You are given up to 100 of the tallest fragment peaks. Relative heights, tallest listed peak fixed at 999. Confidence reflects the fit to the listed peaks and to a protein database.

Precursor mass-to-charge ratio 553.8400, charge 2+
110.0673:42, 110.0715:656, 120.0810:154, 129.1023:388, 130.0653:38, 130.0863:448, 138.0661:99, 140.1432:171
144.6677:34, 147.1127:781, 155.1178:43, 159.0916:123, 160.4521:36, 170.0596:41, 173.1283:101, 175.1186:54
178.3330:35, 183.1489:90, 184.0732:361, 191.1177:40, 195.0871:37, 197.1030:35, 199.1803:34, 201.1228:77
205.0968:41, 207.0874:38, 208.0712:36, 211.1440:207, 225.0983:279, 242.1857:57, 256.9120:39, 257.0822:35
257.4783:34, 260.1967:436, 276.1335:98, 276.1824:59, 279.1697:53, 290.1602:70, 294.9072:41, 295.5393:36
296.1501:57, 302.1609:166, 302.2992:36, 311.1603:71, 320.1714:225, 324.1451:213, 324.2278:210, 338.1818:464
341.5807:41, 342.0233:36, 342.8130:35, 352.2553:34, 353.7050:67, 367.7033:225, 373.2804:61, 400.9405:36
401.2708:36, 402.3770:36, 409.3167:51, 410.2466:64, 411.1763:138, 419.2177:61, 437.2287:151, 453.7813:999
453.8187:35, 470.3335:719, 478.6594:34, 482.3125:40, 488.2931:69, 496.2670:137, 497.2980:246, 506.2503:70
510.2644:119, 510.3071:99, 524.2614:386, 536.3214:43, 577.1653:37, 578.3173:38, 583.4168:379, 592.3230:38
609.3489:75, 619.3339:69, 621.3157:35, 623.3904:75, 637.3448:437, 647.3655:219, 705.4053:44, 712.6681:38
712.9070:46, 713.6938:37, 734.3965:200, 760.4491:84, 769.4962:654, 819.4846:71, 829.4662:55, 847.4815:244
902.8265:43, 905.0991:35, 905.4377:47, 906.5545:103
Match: LSHWLPLIK [0.99]
Elemental formula: C55H87N13O11
Theoretical neutral mass: 1105.6648 Da
Mass error: +0.6 ppm
Share of listed intensity explained: 74%
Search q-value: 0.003
Specificity: one end was not made by the enzyme
Matched peaks: y1 +K at 147.1127 | y2 +I at 260.1967 | y3 +L at 373.2804 | y4 +P at 470.3335 | y5 +L at 583.4168 | y6 +W at 769.4962 | y7 +H at 906.5545 | y7++ at 453.7813 | y8++ +S at 497.2980 | b2 +LS at 201.1228 | b3 +H at 338.1818 | b4 +W at 524.2614 | b5 +L at 637.3448 | b6 +P at 734.3965 | b6++ at 367.7033 | b7 +L at 847.4815 | y1-H2O at 129.1023 | y1-NH3 at 130.0863 | y2-H2O at 242.1857 | y8-H2O++ at 488.2931 | b3-H2O at 320.1714 | b4-H2O at 506.2503 | b5-H2O at 619.3339 | b7-H2O at 829.4662 | a2 at 173.1283 | a4 at 496.2670 | a5 at 609.3489 | a7 at 819.4846 | internal LP-CO at 183.1489 | internal SH-CO at 197.1030 | internal SH-H2O at 207.0874 | internal LP at 211.1440 | internal SH at 225.0983 | internal HW-CO at 296.1501 | internal HW at 324.1451 | internal LPL at 324.2278 | internal SHW at 411.1763 | internal HWL at 437.2287 | internal WLPL at 510.3071 | Imm-H at 110.0715 | Imm-W at 159.0916

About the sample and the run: Sample: Phaffia rhodozyma. Conditions of this sample: strain: CBS 6938; genotype: wild type; material: cells; time: 12 h culture; extract: K-ε-GG ubiquitin remnant peptide enrichment. enzyme=trypsin. The instrument in this experiment was Q Exactive HF-X; ions were fragmented by HCD.